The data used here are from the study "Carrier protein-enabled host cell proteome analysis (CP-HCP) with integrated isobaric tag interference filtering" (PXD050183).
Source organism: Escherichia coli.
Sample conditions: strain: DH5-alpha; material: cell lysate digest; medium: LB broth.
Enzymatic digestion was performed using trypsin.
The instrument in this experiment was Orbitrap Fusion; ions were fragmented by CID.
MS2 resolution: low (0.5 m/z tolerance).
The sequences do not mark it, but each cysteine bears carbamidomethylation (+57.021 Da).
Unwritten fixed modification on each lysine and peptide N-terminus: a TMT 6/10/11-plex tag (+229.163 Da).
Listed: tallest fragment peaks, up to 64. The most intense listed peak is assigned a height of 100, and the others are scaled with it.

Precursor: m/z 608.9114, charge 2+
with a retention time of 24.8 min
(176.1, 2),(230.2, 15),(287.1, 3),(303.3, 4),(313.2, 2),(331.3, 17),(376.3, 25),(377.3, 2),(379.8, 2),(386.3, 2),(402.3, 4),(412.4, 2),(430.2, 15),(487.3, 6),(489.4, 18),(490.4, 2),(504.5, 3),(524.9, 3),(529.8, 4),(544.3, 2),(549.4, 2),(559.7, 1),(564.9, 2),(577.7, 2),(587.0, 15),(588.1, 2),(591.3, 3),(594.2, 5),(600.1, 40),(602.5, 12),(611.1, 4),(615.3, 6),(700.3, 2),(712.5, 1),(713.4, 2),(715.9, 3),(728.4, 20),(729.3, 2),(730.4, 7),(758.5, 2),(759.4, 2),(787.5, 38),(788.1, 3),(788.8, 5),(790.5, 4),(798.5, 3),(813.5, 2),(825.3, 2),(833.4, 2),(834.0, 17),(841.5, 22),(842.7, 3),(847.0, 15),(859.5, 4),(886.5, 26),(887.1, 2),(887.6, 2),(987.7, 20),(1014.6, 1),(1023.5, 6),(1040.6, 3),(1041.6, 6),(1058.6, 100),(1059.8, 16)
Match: TVGQLLK (moderate); or TVGQLIK (very low)
Mass alone cannot separate the I and L versions.
Annotated peaks, taking the likeliest candidate:
(176.1, 2) = ?,(230.2, 15) = ?,(287.1, 3) = ?,(303.3, 4) = a1+,(313.2, 2) = ?,(331.3, 17) = b1+,(376.3, 25) = y1+,(377.3, 2) = y1+ isotope,(379.8, 2) = ?,(386.3, 2) = ?,(402.3, 4) = a2+,(412.4, 2) = b2-H2O+,(430.2, 15) = b2+,(487.3, 6) = b3+,(489.4, 18) = y2+,(490.4, 2) = y2+ isotope,(504.5, 3) = ?,(524.9, 3) = ?,(529.8, 4) = ?,(544.3, 2) = ?,(549.4, 2) = ?,(559.7, 1) = ?,(564.9, 2) = ?,(577.7, 2) = ?,(587.0, 15) = ?,(588.1, 2) = ?,(591.3, 3) = ?,(594.2, 5) = ?,(600.1, 40) = precursor-H2O++,(602.5, 12) = y3+,(611.1, 4) = ?,(615.3, 6) = b4+,(700.3, 2) = ?,(712.5, 1) = ?,(713.4, 2) = y4-NH3+,(715.9, 3) = ?,(728.4, 20) = b5+,(729.3, 2) = b5+ isotope,(730.4, 7) = y4+,(758.5, 2) = ?,(759.4, 2) = ?,(787.5, 38) = y5+,(788.1, 3) = ?,(788.8, 5) = ?,(790.5, 4) = ?,(798.5, 3) = ?,(813.5, 2) = ?,(825.3, 2) = ?,(833.4, 2) = ?,(834.0, 17) = ?,(841.5, 22) = b6+,(842.7, 3) = b6+ isotope,(847.0, 15) = ?,(859.5, 4) = ?,(886.5, 26) = y6+,(887.1, 2) = ?,(887.6, 2) = ?,(987.7, 20) = ?,(1014.6, 1) = ?,(1023.5, 6) = ?,(1040.6, 3) = ?,(1041.6, 6) = ?,(1058.6, 100) = ?,(1059.8, 16) = ?